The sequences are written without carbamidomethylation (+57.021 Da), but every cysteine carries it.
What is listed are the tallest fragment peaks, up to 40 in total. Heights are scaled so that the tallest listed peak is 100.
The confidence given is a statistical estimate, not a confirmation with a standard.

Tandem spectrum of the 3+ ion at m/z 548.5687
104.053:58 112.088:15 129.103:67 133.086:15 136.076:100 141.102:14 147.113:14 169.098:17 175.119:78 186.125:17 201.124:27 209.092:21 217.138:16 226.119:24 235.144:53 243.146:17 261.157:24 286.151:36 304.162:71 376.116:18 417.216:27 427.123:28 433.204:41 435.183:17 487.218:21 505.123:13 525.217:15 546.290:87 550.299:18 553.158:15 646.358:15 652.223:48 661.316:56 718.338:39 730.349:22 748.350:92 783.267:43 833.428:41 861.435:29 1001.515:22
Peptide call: NKQEVMISDLEER and an iron(III) ion in place of three protons (+52.911 Da), position not fixed by the fragments
Probability correct: 0.90
Could also be: nothing close
Peaks accounted for:
  748.350 y(6)
  546.290 y(4)
  175.119 y(1)
  304.162 y(2)
  104.053 M immonium
  661.316 y(5)
  652.223 b(5)
  783.267 b(6)
  433.204 y(3)
  286.151 y(2)-H2O
  861.435 y(7)
  201.124 IS internal
  226.119 b(2)-NH3
  243.146 b(2)
  112.088 R-NH3 immonium
  553.158 b(4)

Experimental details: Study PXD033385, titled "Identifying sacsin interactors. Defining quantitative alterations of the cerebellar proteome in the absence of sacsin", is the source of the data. The study's record names Homo sapiens and Mus musculus. Conditions of this sample: strain: SH-SY5Y; material: SH-SY5Y cells differentiated into neurons; genotype: wild type; treatment: anti-sacsin immunoprecipitation; extract: sacsin immunoprecipitation eluate; method: Q Exactive HF. Proteolysis was carried out with trypsin. MS/MS fragmentation: HCD.